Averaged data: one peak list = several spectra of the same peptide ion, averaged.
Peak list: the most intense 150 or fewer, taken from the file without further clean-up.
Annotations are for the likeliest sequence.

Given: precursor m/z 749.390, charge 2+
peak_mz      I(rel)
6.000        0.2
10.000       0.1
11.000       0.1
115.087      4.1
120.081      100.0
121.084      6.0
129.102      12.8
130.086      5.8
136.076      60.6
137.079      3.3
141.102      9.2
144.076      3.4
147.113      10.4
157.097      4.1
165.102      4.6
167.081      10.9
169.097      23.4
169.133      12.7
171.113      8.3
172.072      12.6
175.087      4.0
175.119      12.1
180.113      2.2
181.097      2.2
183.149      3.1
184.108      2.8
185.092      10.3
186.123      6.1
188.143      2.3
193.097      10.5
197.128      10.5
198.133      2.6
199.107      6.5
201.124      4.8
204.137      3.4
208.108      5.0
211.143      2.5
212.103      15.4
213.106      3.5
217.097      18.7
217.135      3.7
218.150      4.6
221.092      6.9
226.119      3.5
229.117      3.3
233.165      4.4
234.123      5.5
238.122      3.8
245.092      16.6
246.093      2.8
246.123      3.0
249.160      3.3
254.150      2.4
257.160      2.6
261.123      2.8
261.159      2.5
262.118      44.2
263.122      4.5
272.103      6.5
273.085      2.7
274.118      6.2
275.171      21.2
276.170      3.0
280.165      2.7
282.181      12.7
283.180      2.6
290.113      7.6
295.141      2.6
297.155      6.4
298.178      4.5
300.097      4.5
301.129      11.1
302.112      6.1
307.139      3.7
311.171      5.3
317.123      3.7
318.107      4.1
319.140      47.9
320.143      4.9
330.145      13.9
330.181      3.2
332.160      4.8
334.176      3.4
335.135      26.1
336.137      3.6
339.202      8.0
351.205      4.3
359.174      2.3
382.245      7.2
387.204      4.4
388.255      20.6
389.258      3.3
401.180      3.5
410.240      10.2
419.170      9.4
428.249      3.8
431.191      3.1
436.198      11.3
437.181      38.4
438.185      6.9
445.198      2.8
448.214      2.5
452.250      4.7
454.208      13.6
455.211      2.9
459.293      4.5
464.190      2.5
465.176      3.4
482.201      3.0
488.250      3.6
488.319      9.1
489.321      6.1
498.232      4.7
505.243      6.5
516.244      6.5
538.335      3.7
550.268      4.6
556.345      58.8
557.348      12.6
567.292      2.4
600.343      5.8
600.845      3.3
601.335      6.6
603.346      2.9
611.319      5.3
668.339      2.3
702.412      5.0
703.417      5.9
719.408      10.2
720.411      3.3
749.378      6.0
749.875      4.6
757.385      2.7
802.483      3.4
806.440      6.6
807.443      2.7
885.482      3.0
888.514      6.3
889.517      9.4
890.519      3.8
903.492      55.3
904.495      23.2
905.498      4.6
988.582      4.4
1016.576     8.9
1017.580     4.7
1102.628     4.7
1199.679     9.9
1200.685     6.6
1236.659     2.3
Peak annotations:
147.113,y1 +K
218.150,y2 +A
275.171,y3 +G
388.255,y4 +L
459.293,y5 +A
556.345,y6 +P
719.408,y7 +Y
806.440,y8 +S
903.492,y9 +P
452.250,y9^2+
1016.576,y10 +L
1236.659,y12 +GY
262.118,b2 +FN
319.140,b3 +G
482.201,b4 +Y
129.102,y1-18
130.086,y1-17
201.124,y2-17
257.160,y3-18
885.482,y9-18
245.092,b2-17
301.129,b3-18
302.112,b3-17
464.190,b4-18
465.176,b4-17
234.123,a2
454.208,a4
141.102,int(PA-28)
144.076,int(NG-28)
157.097,int(PS-28)
167.081,int(PS-18)
169.097,int(PA)
171.113,int(LG)
172.072,int(NG)
183.149,int(LP-28)
185.092,int(PS)
193.097,int(GY-28)
211.143,int(LP)
221.092,int(GY)
261.123,int(YP)
280.165,int(LPS-18)
282.181,int(PAL)
298.178,int(LPS)
332.160,int(YPA)
334.176,int(GYL)
335.135,int(NGY)
339.202,int(PALG)
410.240,int(PALGA)
448.214,int(NGYL)
516.244,int(PSYPA)
120.081,F immonium
136.076,Y immonium
121.084,F immonium M+1
137.079,Y immonium M+1
246.093,b2-17 M+1
263.122,b2 M+1
276.170,y3 M+1
283.180,int(PAL) M+1
320.143,b3 M+1
336.137,int(NGY) M+1
389.258,y4 M+1
455.211,a4 M+1
557.348,y6 M+1
720.411,y7 M+1
807.443,y8 M+1
904.495,y9 M+1
905.498,y9 M+2
1017.580,y10 M+1
Peptide candidates:
#1 FNGYLPSYPALGAK: 0.99
Mods: none
Order taken from the database: F1-N2

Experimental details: Organism: Escherichia coli. MS/MS fragmentation: HCD.